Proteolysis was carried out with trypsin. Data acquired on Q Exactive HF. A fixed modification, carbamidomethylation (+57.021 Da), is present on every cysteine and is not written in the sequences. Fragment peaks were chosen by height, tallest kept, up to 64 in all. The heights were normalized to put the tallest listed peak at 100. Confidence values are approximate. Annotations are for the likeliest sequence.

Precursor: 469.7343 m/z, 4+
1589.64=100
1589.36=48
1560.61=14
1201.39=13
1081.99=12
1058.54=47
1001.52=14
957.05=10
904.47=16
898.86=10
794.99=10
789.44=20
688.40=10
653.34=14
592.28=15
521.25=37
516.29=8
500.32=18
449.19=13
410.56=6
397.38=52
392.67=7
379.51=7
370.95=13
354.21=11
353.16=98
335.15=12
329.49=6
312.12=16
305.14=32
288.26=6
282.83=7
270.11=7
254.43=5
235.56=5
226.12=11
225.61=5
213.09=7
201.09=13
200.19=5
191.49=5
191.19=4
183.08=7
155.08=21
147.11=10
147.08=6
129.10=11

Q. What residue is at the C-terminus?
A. K (lysine).

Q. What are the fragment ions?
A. 129.10 [y1-H2O]; 147.11 [y1]; 225.61 [b4^2]; 270.11 [internal GPD]; 335.15 [b3-H2O]; 353.16 [b3]; 354.21 [internal PQK]; 500.32 [y4]; 521.25 [b5]; 592.28 [b6]; 688.40 [y6]; 789.44 [y7]; 904.47 [y8]; 1001.52 [y9]; 1058.54 [y10]

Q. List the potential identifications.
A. HSQPAAEPGPDTTSPQKK
How sure: confident, 99%

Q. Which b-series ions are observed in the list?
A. b3, b4, b5 and b6.

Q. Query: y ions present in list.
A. y1, y4, y6, y7, y8, y9 and y10.